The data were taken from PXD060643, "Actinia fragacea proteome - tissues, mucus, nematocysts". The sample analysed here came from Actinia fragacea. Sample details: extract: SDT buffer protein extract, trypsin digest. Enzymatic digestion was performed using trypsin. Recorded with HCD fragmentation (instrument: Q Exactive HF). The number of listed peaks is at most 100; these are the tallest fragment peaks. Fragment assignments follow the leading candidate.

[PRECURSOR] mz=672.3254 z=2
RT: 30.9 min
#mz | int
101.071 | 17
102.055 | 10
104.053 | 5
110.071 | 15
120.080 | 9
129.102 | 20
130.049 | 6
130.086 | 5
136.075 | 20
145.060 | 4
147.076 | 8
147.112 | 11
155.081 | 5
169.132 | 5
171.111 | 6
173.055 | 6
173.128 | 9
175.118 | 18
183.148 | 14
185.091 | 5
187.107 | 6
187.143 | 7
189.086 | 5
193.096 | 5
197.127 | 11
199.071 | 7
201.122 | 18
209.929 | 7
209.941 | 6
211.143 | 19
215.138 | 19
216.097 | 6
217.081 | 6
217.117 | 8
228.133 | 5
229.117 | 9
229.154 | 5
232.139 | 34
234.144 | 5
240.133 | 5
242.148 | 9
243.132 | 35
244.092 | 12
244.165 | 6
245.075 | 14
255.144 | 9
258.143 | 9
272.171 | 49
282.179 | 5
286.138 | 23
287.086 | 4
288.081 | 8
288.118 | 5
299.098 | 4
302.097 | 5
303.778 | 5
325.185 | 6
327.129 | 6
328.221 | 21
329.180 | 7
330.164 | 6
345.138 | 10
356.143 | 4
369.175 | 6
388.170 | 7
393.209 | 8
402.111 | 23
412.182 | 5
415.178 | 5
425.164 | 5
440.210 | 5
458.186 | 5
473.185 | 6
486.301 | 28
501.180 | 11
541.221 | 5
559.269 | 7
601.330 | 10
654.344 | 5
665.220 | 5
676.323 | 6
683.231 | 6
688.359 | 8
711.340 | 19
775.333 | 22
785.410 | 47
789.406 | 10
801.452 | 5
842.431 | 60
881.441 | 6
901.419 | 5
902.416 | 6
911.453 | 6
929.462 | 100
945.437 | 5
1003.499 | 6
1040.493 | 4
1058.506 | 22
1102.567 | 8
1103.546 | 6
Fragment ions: 175.118 y1 +R, 272.171 y2 +P, 486.301 y4 +TL, 601.330 y5 +D, 688.359 y6 +S, 785.410 y7 +P, 393.209 y7^2+, 842.431 y8 +G, 929.462 y9 +S, 1058.506 y10 +E, 173.055 b2 +GD, 286.138 b3 +L, 415.178 b4 +E, 255.144 y2-17, 911.453 y9-18, 1040.493 y10-18, 541.221 b6-18, 145.060 a2, 258.143 a3, 330.164 int. LES, 102.055 imm. E
Candidates, best first:
  GDLESGPSDTLPR, high, 99%
PTMs: none
Chemical formula: C55H90N16O23
Monoisotopic mass: 1342.6365 Da
Error: -0.2 ppm
Share of listed intensity explained: 38%
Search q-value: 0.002
From protein: Androglobin-like isoform X1 (LOC116305313, A0A6P8IUS6)
Position in protein: 1550-1562
Observed mass: 1342.636 Da
Order not fixed by the main ion series: G1-D2, T10-L11